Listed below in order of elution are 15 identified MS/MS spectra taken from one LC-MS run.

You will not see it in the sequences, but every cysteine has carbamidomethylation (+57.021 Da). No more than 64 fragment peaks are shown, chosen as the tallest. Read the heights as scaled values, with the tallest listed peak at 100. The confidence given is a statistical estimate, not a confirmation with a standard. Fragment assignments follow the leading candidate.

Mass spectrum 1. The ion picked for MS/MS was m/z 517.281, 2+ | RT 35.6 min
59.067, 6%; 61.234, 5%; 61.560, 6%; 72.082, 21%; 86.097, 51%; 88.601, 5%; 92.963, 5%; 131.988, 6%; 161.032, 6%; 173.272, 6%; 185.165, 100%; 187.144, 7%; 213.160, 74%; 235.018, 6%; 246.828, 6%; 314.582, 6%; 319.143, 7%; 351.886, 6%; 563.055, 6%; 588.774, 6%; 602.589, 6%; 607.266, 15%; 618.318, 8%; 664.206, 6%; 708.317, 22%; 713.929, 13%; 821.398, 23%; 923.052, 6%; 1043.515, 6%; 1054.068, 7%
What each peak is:
immonium V: 72.08
immonium L/I: 86.10
a2: 185.17
b2: 213.16
y5: 607.27
y6: 708.32
y7: 821.40
Interpretation: VILTSDETR
Match confidence: high
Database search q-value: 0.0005
Protein: 1,4-alpha-glucan-branching enzyme (GLC3, J9VGQ7)
Protein positions: 633-641
Precursor neutral mass: 1032.547 Da

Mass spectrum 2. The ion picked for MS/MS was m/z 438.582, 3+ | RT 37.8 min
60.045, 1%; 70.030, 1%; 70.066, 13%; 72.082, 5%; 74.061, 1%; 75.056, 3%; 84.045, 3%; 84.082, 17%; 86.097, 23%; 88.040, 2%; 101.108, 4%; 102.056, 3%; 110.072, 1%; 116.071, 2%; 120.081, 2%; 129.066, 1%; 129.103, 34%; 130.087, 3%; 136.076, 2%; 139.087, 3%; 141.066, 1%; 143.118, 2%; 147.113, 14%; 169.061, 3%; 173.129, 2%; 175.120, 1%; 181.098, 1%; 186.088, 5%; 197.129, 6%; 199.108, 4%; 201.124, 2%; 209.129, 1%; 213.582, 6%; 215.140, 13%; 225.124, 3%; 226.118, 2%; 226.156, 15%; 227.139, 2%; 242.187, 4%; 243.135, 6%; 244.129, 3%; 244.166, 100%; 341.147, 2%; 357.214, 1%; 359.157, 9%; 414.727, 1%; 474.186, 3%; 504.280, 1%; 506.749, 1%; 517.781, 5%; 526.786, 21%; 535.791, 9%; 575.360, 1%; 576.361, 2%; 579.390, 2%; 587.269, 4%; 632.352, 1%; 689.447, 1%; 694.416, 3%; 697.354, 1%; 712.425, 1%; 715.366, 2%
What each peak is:
immonium P: 70.07
y1 2+: 74.06
immonium E-H2O: 84.05
immonium K-NH3: 84.08
immonium L/I: 86.10
immonium D: 88.04
immonium K: 101.11
a1: 102.06
y1-H2O: 129.10
y1-NH3: 130.09
y1: 147.11
a2: 215.14
b2-H2O: 225.12
y2-H2O: 226.16
y2-NH3: 227.14
internal LK: 242.19
b2: 243.14
internal DK: 244.13
y2: 244.17
internal KLD: 357.21
internal DDK: 359.16
internal DDKD: 474.19
b9-H2O 2+: 526.79
b9 2+: 535.79
b5-H2O: 579.39
b6-H2O: 694.42
b6: 712.43
Interpretation: ELLKLDDKDPK
Match confidence: high
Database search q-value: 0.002
Protein: Small subunit ribosomal protein S9 (CNAG_02331, J9VMN2)
Protein positions: 58-68
Precursor neutral mass: 1312.724 Da

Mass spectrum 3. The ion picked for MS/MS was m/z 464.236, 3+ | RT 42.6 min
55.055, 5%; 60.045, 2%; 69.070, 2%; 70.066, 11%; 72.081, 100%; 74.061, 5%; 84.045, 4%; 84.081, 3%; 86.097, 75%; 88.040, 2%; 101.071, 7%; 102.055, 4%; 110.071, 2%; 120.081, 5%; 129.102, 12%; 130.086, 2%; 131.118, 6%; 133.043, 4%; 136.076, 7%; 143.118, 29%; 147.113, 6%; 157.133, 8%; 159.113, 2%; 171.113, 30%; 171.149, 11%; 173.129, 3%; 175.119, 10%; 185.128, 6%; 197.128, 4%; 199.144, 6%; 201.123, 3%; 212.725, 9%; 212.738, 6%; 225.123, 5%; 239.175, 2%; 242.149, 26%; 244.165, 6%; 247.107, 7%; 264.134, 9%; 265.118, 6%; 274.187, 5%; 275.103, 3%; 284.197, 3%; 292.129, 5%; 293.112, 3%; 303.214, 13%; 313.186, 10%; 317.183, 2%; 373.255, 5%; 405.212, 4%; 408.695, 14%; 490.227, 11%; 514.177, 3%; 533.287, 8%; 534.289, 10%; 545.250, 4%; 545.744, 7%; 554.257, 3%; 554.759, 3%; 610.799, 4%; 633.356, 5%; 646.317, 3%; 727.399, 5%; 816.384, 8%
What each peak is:
immonium P: 70.07
immonium V: 72.08
immonium E-H2O: 84.05
immonium K-NH3: 84.08
immonium L/I: 86.10
immonium D: 88.04
immonium Q: 101.07
immonium E: 102.06
immonium Y: 136.08
a2: 143.12
internal AI-CO: 157.13
b2: 171.11
y1: 175.12
internal AI: 185.13
internal IQ: 242.15
internal QY-CO: 264.13
b3: 284.20
internal QY: 292.13
y2: 303.21
internal AIQ: 313.19
internal IQY: 405.21
y7 2+: 408.70
y8 2+: 490.23
internal PGEDD: 514.18
y9-H2O 2+: 545.25
y9-NH3 2+: 545.74
y9 2+: 554.26
y9 2+ iso1: 554.76
y10 2+: 610.80
y11 2+: 646.32
y7: 816.38
Interpretation: VAIQYPGEDDKR
Match confidence: very high
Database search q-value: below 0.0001
Protein: mRNA export factor (CNAG_06077, J9VY13)
Protein positions: 214-225
Precursor neutral mass: 1389.686 Da

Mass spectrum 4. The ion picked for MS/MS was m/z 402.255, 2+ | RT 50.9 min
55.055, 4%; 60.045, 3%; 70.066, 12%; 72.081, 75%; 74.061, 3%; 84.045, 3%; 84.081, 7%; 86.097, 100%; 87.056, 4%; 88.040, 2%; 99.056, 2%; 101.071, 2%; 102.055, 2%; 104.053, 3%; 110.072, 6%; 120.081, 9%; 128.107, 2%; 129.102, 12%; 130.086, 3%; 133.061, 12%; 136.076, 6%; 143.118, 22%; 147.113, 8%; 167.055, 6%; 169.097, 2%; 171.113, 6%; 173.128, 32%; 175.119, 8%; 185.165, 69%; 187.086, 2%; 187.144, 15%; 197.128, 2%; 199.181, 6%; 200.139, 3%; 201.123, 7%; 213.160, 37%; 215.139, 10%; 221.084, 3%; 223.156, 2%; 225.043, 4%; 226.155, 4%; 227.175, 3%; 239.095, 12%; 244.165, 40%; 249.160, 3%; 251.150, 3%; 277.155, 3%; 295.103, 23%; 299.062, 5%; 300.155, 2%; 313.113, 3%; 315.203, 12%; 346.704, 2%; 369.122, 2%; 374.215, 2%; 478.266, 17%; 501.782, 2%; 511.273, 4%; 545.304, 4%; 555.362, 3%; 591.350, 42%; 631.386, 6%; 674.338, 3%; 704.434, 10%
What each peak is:
immonium P: 70.07
immonium V: 72.08
immonium K-NH3: 84.08
immonium L/I: 86.10
y1-H2O: 129.10
y1-NH3: 130.09
immonium Y: 136.08
y1: 147.11
internal AP: 169.10
a2: 185.17
internal LI-CO: 199.18
b2: 213.16
y2-H2O: 226.16
internal LI: 227.18
y2: 244.17
internal IY-CO: 249.16
internal IY: 277.16
y3: 315.20
y4: 478.27
y5: 591.35
y6: 704.43
Interpretation: VLIYAPK
Match confidence: very high
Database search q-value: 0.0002
Protein: U3 small nucleolar RNA-associated protein 15 (CNAG_00775, J9VHR4)
Protein positions: 62-68
Precursor neutral mass: 802.495 Da

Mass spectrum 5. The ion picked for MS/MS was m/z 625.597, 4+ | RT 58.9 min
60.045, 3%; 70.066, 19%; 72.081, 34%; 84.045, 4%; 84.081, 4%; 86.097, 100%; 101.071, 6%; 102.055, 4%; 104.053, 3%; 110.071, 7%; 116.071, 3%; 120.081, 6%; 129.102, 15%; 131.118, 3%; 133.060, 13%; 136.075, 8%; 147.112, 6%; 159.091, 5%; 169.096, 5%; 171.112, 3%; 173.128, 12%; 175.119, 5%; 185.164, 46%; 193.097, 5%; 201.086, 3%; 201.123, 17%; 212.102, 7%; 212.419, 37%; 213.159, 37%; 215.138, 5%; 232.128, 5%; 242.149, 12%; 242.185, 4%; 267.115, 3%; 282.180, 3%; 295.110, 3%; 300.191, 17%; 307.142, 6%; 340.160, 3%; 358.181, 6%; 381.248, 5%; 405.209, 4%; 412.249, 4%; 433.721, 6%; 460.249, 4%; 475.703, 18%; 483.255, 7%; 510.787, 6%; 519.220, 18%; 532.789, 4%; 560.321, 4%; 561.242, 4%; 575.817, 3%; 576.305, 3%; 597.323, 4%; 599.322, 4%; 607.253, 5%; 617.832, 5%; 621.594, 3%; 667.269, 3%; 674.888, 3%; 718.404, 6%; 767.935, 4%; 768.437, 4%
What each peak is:
immonium S: 60.05
immonium P: 70.07
immonium V: 72.08
immonium E-H2O: 84.05
immonium K-NH3: 84.08
immonium L/I: 86.10
immonium E: 102.06
immonium H: 110.07
a2: 173.13
y1: 175.12
b2: 201.12
internal LSV-H2O: 282.18
internal LSV: 300.19
b7 2+: 405.21
y7 2+: 412.25
b8 2+: 433.72
b9 2+: 483.26
b10 2+: 532.79
b11 2+: 576.31
y22 4+: 597.32
y12 2+: 674.89
y13 2+: 718.40
y14 2+: 767.94
y14 2+ iso1: 768.44
Interpretation: ISKDIDHGVVSPELSVHGVKNLR
Match confidence: high
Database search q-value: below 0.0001
Protein: Glucose-methanol-choline oxidoreductase (CNAG_05258, J9VS38)
Protein positions: 524-546
Precursor neutral mass: 2498.359 Da

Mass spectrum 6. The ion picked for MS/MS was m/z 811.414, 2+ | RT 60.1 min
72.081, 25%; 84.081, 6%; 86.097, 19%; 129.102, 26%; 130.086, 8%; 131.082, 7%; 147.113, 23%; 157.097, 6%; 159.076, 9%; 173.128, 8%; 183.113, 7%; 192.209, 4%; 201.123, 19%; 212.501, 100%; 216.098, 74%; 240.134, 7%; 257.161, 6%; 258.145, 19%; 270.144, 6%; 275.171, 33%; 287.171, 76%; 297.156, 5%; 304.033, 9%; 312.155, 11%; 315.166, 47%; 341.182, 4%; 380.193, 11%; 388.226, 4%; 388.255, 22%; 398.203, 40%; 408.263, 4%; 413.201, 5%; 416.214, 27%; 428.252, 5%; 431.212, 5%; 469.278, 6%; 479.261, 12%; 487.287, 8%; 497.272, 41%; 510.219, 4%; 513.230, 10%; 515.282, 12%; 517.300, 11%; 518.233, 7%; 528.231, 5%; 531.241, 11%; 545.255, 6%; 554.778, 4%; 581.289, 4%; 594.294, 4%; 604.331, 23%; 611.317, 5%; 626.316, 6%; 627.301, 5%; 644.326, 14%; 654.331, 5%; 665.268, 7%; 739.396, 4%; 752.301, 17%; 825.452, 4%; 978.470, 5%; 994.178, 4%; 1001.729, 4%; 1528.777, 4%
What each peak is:
immonium V: 72.08
immonium K-NH3: 84.08
immonium L/I: 86.10
y1-H2O: 129.10
y1-NH3: 130.09
a2: 131.08
y1: 147.11
internal GV: 157.10
b2: 159.08
internal VT-CO: 173.13
internal VT-H2O: 183.11
internal VT: 201.12
b3: 216.10
y2-H2O: 257.16
y2-NH3: 258.15
y2: 275.17
a4: 287.17
b4-H2O: 297.16
b4: 315.17
y3: 388.26
b5-H2O: 398.20
b5: 416.21
a6: 487.29
b6-H2O: 497.27
b6: 515.28
y4: 517.30
y5: 604.33
b7-H2O: 611.32
y11 2+: 654.33
Interpretation: SAGVTVNQNFSEIQK
Match confidence: very high
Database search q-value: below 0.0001
Protein: Uncharacterized protein (CNAG_03959, J9VLL1)
Protein positions: 52-66
Precursor neutral mass: 1620.813 Da

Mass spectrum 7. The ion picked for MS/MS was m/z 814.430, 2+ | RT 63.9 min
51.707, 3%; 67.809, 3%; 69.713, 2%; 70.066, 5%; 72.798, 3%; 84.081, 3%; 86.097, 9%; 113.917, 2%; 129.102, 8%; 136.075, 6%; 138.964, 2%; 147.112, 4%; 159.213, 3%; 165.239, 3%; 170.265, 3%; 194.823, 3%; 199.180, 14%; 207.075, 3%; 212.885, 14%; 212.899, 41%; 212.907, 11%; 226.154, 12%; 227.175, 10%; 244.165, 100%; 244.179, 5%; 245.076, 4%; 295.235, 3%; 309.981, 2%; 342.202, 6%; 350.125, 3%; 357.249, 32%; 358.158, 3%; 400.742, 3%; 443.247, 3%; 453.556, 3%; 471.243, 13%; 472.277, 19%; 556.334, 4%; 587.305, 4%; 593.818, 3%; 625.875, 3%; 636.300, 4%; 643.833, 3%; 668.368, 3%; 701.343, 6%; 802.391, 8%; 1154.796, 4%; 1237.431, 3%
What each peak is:
immonium P: 70.07
immonium K-NH3: 84.08
immonium L/I: 86.10
y1-H2O: 129.10
y1: 147.11
a2: 199.18
y2-H2O: 226.15
b2: 227.18
y2: 244.17
internal DE: 245.08
b3: 342.20
y3: 357.25
internal LDE: 358.16
a4: 443.25
b4: 471.24
y4: 472.28
y5: 587.31
b11 2+: 636.30
y11 2+: 643.83
y12 2+: 701.34
y7: 802.39
Interpretation: LLDELNKSQDDLPK
Match confidence: very high
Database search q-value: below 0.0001
Protein: Transaldolase (CNAG_01984, J9VV89)
Protein positions: 249-262
Precursor neutral mass: 1626.845 Da

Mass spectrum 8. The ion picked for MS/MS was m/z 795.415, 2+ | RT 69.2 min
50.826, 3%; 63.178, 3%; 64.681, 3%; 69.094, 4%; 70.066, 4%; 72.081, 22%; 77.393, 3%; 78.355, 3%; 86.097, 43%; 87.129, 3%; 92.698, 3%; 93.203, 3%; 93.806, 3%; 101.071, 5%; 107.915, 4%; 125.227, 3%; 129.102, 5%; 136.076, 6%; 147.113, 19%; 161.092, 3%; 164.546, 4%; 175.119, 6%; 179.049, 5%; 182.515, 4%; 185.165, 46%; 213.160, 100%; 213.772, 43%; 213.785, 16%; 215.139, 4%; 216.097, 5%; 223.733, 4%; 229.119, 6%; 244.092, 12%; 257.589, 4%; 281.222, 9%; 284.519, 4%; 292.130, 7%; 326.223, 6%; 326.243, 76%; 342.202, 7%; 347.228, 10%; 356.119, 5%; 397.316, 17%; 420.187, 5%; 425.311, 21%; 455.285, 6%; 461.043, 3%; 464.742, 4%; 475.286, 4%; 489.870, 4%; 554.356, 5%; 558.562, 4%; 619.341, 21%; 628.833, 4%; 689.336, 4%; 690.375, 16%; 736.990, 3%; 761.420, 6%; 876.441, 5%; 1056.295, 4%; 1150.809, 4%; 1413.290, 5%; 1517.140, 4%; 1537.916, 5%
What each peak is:
immonium V: 72.08
immonium L/I: 86.10
immonium Q: 101.07
y1-H2O: 129.10
y1: 147.11
a2: 185.17
b2: 213.16
internal SQ: 216.10
internal VE: 229.12
b3: 326.24
internal LVE: 342.20
y3: 347.23
a4: 397.32
b4: 425.31
internal LLVE: 455.29
y4: 475.29
b5: 554.36
y6: 619.34
y13 2+: 689.34
y7: 690.38
y8: 761.42
y9: 876.44
Interpretation: VLLVECDAAGSQSLK
Match confidence: very high
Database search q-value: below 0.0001
Protein: NEDD8-activating enzyme E1 regulatory subunit (CNAG_06219, J9VVH1)
Protein positions: 66-80
Precursor neutral mass: 1588.815 Da

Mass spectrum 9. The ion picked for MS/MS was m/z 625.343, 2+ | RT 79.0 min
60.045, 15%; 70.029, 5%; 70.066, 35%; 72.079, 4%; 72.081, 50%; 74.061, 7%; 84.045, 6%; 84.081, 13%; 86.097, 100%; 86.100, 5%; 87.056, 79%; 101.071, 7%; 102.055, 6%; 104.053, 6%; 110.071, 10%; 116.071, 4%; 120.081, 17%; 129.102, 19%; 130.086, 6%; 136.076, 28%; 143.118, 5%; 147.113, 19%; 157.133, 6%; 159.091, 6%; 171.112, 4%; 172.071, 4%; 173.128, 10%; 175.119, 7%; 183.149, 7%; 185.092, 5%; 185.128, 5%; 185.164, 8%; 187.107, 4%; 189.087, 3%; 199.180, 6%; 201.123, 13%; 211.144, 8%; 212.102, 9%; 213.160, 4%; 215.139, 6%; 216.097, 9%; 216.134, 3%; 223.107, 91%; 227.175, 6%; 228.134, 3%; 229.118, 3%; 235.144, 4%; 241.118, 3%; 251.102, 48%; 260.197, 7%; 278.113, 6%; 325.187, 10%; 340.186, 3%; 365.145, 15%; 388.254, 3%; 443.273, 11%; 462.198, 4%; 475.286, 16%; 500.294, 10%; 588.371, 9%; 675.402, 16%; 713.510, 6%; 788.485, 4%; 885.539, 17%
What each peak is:
a1: 60.05
immonium P: 70.07
immonium Q-NH3: 84.05
immonium K-NH3: 84.08
immonium L/I: 86.10
immonium N: 87.06
immonium Q: 101.07
y1-H2O: 129.10
y1-NH3: 130.09
immonium Y: 136.08
y1: 147.11
internal LS-CO: 173.13
internal PL-CO: 183.15
internal LS: 201.12
internal PL: 211.14
internal NP: 212.10
internal SQ: 216.10
a2: 223.11
b2: 251.10
y2: 260.20
internal YN: 278.11
internal NPL: 325.19
b3: 365.15
y3: 388.25
y8 2+: 443.27
b4: 462.20
y4: 475.29
y9 2+: 500.29
y5: 588.37
y6: 675.40
y7: 788.49
y8: 885.54
Interpretation: SYNPLSISQLK
Match confidence: very high
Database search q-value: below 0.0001
Protein: Peptide hydrolase (CNAG_05648, J9W229)
Protein positions: 26-36
Precursor neutral mass: 1248.671 Da

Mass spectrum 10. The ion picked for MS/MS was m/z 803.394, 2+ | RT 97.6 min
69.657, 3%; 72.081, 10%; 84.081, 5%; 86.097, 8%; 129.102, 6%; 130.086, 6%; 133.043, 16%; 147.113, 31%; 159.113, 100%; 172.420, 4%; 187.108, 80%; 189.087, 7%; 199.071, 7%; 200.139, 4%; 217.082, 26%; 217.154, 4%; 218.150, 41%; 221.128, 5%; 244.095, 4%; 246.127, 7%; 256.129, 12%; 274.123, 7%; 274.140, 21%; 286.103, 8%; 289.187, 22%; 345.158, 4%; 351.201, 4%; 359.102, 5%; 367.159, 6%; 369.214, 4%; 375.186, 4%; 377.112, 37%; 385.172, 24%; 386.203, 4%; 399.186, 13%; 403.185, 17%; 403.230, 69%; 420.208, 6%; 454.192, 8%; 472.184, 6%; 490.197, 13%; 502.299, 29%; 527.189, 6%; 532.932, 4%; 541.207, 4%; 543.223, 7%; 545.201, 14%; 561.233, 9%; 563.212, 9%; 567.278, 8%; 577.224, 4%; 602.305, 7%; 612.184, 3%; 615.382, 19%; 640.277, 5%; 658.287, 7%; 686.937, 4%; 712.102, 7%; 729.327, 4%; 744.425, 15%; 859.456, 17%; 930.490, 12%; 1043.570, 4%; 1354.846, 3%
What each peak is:
immonium V: 72.08
immonium K-NH3: 84.08
immonium L/I: 86.10
y1-H2O: 129.10
y1-NH3: 130.09
immonium C(cam): 133.04
y1: 147.11
a2: 159.11
b2: 187.11
internal SE-CO: 189.09
internal SE-H2O: 199.07
y2-H2O: 200.14
internal SE: 217.08
y2: 218.15
internal CL-CO: 246.13
b3-H2O: 256.13
internal CL: 274.12
b3: 274.14
y3: 289.19
internal CLA: 345.16
internal SEC-H2O: 359.10
a4: 375.19
internal SEC: 377.11
b4-H2O: 385.17
y4-NH3: 386.20
b4: 403.19
y4: 403.23
internal SECL: 490.20
y5: 502.30
b5-H2O: 545.20
b5: 563.21
y11 2+: 602.31
y6: 615.38
b6-H2O: 658.29
b7-H2O: 729.33
y7: 744.43
y8: 859.46
y9: 930.49
y10: 1043.57
Interpretation: SVSECLADELVNAAK
Match confidence: very high
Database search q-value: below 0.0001
Protein: Small subunit ribosomal protein S5 (CNAG_01990, J9VZS2)
Protein positions: 169-183
Precursor neutral mass: 1604.773 Da

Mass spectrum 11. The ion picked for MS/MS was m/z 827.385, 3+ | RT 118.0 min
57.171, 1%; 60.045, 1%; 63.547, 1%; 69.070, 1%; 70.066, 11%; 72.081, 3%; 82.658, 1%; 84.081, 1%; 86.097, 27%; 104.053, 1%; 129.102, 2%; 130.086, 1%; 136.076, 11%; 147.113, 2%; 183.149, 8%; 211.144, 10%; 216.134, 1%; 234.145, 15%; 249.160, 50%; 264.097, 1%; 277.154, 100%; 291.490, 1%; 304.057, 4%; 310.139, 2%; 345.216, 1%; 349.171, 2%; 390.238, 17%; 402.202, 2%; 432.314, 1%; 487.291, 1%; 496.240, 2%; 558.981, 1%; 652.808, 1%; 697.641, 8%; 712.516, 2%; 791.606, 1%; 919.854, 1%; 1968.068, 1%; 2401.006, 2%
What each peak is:
immonium S: 60.05
immonium P: 70.07
immonium V: 72.08
immonium K-NH3: 84.08
immonium L/I: 86.10
immonium M: 104.05
y1-H2O: 129.10
y1-NH3: 130.09
immonium Y: 136.08
y1: 147.11
internal LP-CO: 183.15
internal LP: 211.14
y2-H2O: 216.13
y2: 234.15
a2: 249.16
b2: 277.15
internal PPD: 310.14
y3: 349.17
b3: 390.24
b4: 487.29
y4: 496.24
y18 3+: 697.64
Interpretation: IYLPPDGNCLLSVMNHCFDSK
Match confidence: high
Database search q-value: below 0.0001
Protein: Phosphoketolase (CNAG_06923, J9VR37)
Protein positions: 572-592
Precursor neutral mass: 2479.133 Da

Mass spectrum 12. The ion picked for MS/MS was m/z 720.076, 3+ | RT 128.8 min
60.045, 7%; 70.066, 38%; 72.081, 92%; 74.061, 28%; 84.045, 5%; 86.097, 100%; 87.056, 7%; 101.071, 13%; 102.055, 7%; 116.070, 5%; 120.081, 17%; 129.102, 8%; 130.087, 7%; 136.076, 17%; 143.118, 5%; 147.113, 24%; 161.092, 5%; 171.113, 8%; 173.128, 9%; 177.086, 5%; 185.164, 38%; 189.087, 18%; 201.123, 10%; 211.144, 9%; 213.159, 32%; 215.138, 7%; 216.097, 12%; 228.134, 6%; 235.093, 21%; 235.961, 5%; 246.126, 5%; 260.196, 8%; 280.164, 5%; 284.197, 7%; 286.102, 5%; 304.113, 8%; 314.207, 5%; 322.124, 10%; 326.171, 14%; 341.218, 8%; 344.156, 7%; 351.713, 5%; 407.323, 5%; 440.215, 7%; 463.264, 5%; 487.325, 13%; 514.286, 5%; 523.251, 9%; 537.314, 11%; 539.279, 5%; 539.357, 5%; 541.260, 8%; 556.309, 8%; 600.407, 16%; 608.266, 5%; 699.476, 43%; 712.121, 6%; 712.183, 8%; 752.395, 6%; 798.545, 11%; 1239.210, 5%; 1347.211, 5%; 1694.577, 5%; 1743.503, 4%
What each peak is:
immonium P: 70.07
immonium V: 72.08
y1 2+: 74.06
immonium Q-NH3: 84.05
immonium L/I: 86.10
immonium N: 87.06
immonium Q: 101.07
y1-H2O: 129.10
y1-NH3: 130.09
immonium Y: 136.08
y1: 147.11
internal VT-CO: 173.13
a2: 185.16
internal VT: 201.12
internal PL: 211.14
b2: 213.16
internal TN: 216.10
internal LN: 228.13
y2: 260.20
b3: 314.21
internal PLD: 326.17
internal LNL: 341.22
internal TNQ: 344.16
internal PLDN: 440.22
y4: 487.33
b5-NH3: 539.28
internal PLDNT: 541.26
b5: 556.31
y5: 600.41
y6: 699.48
y7: 798.55
Interpretation: LVTNQYTPLDNTVVLNLIK
Match confidence: very high
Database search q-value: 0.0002
Protein: NEDD8-activating enzyme E1 regulatory subunit (CNAG_06219, J9VVH1)
Protein positions: 544-562
Precursor neutral mass: 2157.206 Da

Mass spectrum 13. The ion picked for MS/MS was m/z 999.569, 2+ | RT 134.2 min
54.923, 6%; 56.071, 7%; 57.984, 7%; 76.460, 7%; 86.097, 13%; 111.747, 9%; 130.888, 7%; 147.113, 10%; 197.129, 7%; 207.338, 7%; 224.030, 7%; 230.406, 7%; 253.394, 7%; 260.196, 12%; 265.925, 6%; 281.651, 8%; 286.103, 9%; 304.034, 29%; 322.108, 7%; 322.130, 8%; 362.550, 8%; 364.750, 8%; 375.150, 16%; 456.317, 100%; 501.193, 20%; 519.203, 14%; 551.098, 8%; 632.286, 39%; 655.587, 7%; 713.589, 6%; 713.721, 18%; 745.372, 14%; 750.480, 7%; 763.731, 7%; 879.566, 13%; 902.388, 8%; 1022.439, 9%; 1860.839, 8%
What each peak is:
immonium L/I: 86.10
y1: 147.11
internal VP: 197.13
y2: 260.20
b3-H2O: 286.10
y4: 456.32
b5-H2O: 501.19
b5: 519.20
b6: 632.29
b7: 745.37
y8: 879.57
Interpretation: DSTSQIIFVQPNLVPVLK
Match confidence: high
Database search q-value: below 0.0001
Protein: AMP-binding protein (CNAG_06433, J9VYY9)
Protein positions: 198-215
Precursor neutral mass: 1997.123 Da

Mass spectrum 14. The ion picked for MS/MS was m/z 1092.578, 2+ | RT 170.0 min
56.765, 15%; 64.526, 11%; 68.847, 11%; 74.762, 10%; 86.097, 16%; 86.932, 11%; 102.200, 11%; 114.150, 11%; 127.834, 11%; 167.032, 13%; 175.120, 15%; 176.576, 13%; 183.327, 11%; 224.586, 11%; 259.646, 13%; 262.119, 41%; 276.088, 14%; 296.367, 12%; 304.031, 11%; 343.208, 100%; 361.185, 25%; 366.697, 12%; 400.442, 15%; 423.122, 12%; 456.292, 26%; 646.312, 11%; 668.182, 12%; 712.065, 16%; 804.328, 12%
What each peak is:
immonium L/I: 86.10
y1: 175.12
b2: 262.12
y3: 343.21
b3: 361.19
y4: 456.29
Interpretation: FNVPVDSIENWVSQLLPAR
Match confidence: high
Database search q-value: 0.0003
Protein: Small subunit ribosomal protein S22-A (CNAG_01951, J9VXK6)
Protein positions: 79-97
Precursor neutral mass: 2183.141 Da

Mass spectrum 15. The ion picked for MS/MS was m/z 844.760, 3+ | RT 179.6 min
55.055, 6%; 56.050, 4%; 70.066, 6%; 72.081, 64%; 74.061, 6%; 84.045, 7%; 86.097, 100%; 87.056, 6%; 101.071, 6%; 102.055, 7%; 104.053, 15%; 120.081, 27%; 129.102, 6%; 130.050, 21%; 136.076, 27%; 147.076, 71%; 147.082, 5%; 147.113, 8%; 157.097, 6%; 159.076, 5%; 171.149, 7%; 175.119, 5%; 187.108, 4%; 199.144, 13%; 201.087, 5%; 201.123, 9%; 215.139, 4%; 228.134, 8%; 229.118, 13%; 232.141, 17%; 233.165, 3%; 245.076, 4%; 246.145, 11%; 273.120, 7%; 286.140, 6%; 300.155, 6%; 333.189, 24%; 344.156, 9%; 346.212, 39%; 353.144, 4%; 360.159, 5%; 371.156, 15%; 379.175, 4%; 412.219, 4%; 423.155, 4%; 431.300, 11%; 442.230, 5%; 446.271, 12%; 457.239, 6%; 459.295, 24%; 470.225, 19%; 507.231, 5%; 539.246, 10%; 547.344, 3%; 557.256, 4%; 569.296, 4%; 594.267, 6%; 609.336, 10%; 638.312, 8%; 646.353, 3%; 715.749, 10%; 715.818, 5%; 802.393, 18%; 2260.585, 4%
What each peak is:
immonium V: 72.08
a1: 74.06
immonium Q-NH3: 84.05
immonium L/I: 86.10
immonium N: 87.06
immonium Q: 101.07
immonium F: 120.08
immonium Y: 136.08
b2: 159.08
y1: 175.12
y2: 232.14
b3: 273.12
internal AID: 300.16
y3: 333.19
b4: 344.16
y4: 446.27
b5: 457.24
y5: 609.34
Interpretation: TGNAIDYAQTVFSLLSNQYITGR
Match confidence: high
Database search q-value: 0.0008
Protein: Short-chain dehydrogenase (CNAG_02751, J9VKJ7)
Protein positions: 268-290
Precursor neutral mass: 2531.258 Da

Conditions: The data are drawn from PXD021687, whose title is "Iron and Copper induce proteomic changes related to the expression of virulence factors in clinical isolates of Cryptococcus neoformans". The analysed material came from Cryptococcus neoformans VNI. The study asks how combined iron and copper exposure changes the cytoplasmic proteome of two clinical isolates of Cryptococcus neoformans var. grubii VNI with high and low pathogenicity. Each isolate was grown in minimal medium with or without 50 µM iron plus 500 µM copper, in four biological replicates, and the conditions were compared by label-free quantitative proteomics. Proteins were cut into peptides with trypsin. Acquisition was done on Q Exactive HF.